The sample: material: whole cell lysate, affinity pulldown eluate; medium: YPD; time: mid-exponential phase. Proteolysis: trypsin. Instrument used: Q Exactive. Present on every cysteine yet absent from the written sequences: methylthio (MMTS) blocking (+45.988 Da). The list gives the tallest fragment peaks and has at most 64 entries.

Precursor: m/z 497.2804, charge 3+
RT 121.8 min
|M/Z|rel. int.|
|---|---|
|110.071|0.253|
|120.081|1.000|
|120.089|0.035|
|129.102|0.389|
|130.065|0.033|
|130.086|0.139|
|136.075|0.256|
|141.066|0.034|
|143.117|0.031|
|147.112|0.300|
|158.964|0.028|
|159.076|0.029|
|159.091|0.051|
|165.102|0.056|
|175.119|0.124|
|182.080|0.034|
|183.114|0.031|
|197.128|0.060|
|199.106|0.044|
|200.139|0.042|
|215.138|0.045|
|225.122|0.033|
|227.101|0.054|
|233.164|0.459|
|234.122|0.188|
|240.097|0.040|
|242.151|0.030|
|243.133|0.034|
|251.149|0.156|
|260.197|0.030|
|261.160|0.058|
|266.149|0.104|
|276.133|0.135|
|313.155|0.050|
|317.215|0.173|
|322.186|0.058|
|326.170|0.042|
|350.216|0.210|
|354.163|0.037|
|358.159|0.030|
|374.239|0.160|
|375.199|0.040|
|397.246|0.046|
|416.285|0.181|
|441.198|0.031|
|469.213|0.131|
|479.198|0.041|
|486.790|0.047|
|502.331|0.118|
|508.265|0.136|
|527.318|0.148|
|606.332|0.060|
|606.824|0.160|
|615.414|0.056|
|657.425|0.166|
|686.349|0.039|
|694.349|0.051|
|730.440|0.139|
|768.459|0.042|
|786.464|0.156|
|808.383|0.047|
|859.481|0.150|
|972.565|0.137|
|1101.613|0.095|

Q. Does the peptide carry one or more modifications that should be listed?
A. None to report.

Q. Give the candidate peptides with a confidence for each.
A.
#1 LFQELEDIKNLK [almost certain, 99%]

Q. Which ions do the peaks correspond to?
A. immonium F = 120.081, y1-H2O = 129.102, y1-NH3 = 130.086, y1 = 147.112, internal EL-CO = 215.138, internal EL-H2O = 225.122, a2 = 233.164, internal EL = 243.133, y2 = 260.197, b2 = 261.160, internal FQ = 276.133, internal LED = 358.159, y3 = 374.239, y8^2 = 486.790, y4 = 502.331, y10-H2O^2 = 606.332, b10-H2O^2 = 606.824, y5 = 615.414, y6 = 730.440, y7 = 859.481, y8 = 972.565, y9 = 1101.613

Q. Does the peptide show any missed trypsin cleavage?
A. The chain stayed uncut after K9, which makes 1.